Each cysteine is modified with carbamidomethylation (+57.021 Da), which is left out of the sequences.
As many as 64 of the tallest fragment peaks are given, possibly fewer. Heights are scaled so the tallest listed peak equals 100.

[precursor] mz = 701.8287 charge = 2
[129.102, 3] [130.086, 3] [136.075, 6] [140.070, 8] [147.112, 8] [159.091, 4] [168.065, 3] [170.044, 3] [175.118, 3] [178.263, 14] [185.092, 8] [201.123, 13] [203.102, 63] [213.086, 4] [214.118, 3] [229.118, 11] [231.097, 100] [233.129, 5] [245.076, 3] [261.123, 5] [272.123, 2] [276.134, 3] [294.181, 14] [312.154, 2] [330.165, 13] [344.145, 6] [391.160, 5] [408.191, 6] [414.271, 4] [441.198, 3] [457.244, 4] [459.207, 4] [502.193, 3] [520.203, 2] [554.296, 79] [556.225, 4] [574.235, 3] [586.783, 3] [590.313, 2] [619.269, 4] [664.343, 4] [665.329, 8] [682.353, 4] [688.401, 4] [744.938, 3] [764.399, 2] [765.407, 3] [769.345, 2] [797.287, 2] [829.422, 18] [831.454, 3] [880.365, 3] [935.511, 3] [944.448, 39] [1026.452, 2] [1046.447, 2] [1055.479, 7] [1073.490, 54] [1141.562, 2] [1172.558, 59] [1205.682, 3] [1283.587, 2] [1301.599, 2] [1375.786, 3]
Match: TEVEDFQPYFK
Match probability: 99%
Runners-up: none
Monoisotopic mass: 1401.6452 Da; Explained intensity: 85%; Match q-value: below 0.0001; Order not shown by the fragments: none
Peak labels:
[129.102, 3][y(1)-H2O] [130.086, 3][y(1)-NH3] [136.075, 6][immonium Y] [140.070, 8][?] [147.112, 8][y(1)] [159.091, 4][?] [168.065, 3][?] [170.044, 3][?] [175.118, 3][?] [178.263, 14][?] [185.092, 8][?] [201.123, 13][EV-CO internal] [203.102, 63][a(2)] [213.086, 4][b(2)-H2O] [214.118, 3][?] [229.118, 11][EV internal] [231.097, 100][b(2)] [233.129, 5][PY-CO internal] [245.076, 3][ED internal] [261.123, 5][PY internal] [272.123, 2][?] [276.134, 3][FQ internal] [294.181, 14][y(2)] [312.154, 2][b(3)-H2O] [330.165, 13][b(3)] [344.145, 6][VED internal] [391.160, 5][DFQ internal] [408.191, 6][PYF internal] [414.271, 4][?] [441.198, 3][b(4)-H2O] [457.244, 4][y(3)] [459.207, 4][b(4)] [502.193, 3][?] [520.203, 2][EDFQ internal] [554.296, 79][y(4)] [556.225, 4][b(5)-H2O] [574.235, 3][b(5)] [586.783, 3][y(9)(2+)] [590.313, 2][?] [619.269, 4][?] [664.343, 4][?] [665.329, 8][y(5)-NH3] [682.353, 4][y(5)] [688.401, 4][?] [744.938, 3][?] [764.399, 2][?] [765.407, 3][?] [769.345, 2][?] [797.287, 2][?] [829.422, 18][y(6)] [831.454, 3][?] [880.365, 3][?] [935.511, 3][?] [944.448, 39][y(7)] [1026.452, 2][?] [1046.447, 2][?] [1055.479, 7][y(8)-H2O] [1073.490, 54][y(8)] [1141.562, 2][?] [1172.558, 59][y(9)] [1205.682, 3][?] [1283.587, 2][y(10)-H2O] [1301.599, 2][y(10)] [1375.786, 3][?]

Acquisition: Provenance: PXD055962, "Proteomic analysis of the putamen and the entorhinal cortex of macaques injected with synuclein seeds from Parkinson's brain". Sample conditions: organism: Papio (baboon). Protease used: trypsin. Run on Orbitrap Fusion Lumos, fragmented with HCD.